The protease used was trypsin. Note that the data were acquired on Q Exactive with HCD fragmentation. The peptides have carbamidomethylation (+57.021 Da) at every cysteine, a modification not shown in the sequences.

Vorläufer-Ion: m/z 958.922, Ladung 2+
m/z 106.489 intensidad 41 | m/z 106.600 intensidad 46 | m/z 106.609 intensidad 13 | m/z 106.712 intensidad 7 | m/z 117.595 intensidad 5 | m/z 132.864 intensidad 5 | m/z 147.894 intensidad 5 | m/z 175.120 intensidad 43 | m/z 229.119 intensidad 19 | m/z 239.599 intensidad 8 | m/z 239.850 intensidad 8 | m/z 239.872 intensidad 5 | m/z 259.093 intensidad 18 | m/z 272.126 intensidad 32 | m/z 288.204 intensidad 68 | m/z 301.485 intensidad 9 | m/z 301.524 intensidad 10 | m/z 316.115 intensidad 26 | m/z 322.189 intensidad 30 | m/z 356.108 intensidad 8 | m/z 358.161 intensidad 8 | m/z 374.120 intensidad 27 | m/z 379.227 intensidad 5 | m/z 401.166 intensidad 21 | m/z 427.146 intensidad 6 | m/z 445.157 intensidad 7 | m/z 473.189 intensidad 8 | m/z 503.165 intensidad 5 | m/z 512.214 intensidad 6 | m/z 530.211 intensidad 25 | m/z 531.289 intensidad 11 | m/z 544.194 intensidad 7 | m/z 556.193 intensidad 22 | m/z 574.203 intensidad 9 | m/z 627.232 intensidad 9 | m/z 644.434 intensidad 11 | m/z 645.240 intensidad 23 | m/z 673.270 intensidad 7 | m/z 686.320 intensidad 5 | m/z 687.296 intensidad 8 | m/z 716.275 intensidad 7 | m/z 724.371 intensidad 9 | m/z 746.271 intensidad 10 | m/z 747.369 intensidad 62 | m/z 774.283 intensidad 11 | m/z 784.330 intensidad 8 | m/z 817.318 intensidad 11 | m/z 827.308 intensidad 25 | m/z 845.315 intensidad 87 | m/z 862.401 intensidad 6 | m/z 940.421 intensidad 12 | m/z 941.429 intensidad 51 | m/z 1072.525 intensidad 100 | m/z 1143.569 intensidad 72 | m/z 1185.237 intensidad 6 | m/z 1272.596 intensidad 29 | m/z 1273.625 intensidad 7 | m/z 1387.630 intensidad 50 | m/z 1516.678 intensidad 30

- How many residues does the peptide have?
  17 residues.

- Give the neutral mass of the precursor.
  Result 1915.829 Da; calc: (m/z − 1.00728) × 2.

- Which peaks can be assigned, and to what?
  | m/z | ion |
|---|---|
| 1072.525 | y9 |
| 845.315 | b8 |
| 1143.569 | y10 |
| 288.204 | y2 |
| 747.369 | y6 |
| 941.429 | y8-H2O |
| 1387.630 | y12 |
| 175.120 | y1 |
| 272.126 | b3 |
| 1516.678 | y13 |
| 1272.596 | y11 |
| 374.120 | int EED |
| 316.115 | int DEA |
| 827.308 | b8-H2O |
| 530.211 | b5 |
| 645.240 | b6 |
| 401.166 | b4 |
| 229.119 | int VE |
| 259.093 | int EE |
| 817.318 | a8 |
| 531.289 | y4 |
| 774.283 | b7 |
| 627.232 | b6-H2O |
| 356.108 | int EED-H2O |
| 358.161 | int VEE |
| 473.189 | int DVEE |
| 445.157 | int EDEA |
| 862.401 | y7 |
| 503.165 | int EEDE |

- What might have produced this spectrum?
  GDVEEDEAIPDSEQDIR
Confidence in the match: 99%

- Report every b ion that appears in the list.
  b3, b4, b5, b6, b7 and b8.

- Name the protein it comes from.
  Transportin-1 (TNPO1, A0A8V0YCW3, Gallus gallus), residues 326 to 342; it is shared, with other genes numbering 1.

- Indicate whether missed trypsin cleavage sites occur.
  No missed sites.